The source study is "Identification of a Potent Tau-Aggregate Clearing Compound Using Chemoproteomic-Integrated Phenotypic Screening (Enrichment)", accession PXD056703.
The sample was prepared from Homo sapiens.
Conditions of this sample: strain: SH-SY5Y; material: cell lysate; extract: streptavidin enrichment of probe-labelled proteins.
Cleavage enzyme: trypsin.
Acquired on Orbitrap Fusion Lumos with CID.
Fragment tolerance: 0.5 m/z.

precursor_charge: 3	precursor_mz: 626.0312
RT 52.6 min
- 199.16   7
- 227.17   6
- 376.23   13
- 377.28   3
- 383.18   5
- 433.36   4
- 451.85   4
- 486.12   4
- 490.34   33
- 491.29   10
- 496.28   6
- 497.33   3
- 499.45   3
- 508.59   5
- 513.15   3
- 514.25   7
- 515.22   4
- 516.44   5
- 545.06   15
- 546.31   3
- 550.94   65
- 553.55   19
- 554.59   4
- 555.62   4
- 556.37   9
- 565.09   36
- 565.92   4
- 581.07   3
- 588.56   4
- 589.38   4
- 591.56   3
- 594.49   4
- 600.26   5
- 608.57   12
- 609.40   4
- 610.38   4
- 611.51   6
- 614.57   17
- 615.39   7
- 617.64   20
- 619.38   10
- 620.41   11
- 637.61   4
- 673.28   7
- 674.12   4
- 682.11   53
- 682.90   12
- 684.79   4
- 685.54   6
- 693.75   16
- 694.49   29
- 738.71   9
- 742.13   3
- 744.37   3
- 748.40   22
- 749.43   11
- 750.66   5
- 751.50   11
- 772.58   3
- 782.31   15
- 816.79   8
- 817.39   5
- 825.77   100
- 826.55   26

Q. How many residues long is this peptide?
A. 12 residues.

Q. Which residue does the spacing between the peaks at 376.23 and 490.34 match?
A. Gap 114.11: asparagine (N), residue mass 114.04.

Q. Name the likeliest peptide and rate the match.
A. IISSIEQK[+229.1629]EENK[+229.1629]
Estimated confidence: high

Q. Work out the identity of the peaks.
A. 199.16: a_2, 227.17: b_2, 376.23: y_1, 377.28: y_1 M+1, 490.34: y_2, 491.29: y_2 M+1, 496.28: b_5-18, 514.25: b_5, 550.94: y_10^3, 553.55: y_5^2, 565.09: b_8^2, 608.57: y_6-18^2, 617.64: y_6^2, 619.38: y_3, 682.11: y_7^2, 693.75: b_10^2, 738.71: y_8^2, 748.40: y_4, 749.43: y_4 M+1, 782.31: y_9^2, 825.77: y_10^2